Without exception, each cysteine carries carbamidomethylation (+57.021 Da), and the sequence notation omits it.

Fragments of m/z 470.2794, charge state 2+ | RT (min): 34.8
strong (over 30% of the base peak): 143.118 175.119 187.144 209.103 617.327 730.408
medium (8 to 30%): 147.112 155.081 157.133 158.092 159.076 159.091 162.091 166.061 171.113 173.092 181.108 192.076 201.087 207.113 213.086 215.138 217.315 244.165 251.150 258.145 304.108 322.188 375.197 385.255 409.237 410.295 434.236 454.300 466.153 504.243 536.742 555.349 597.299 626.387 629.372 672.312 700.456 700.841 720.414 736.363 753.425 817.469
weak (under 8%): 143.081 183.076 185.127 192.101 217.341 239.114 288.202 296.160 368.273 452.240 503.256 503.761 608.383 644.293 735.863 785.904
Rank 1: EALATPLPK
Estimated probability: 0.90
PTMs: none; Molecular formula: C43H74N10O13; Mass error: +0.6 ppm; Intensity explained: 9%; Bonds covered: 6 of 8; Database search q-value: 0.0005; Precursor neutral mass: 938.544 Da
Assignments:
244.165: y2
147.112: y1
555.349: y5
173.092: a2
201.087: b2
454.300: y4
626.387: y6
296.160: b3-18
183.076: b2-18

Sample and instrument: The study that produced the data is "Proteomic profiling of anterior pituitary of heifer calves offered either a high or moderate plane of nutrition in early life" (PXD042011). The analysed material came from Bos taurus. Recorded for this sample: material: anterior pituitary; treatment: high plane of nutrition; time: 21 weeks of age. Protease for the digest: trypsin. Acquired on Q Exactive HF with HCD.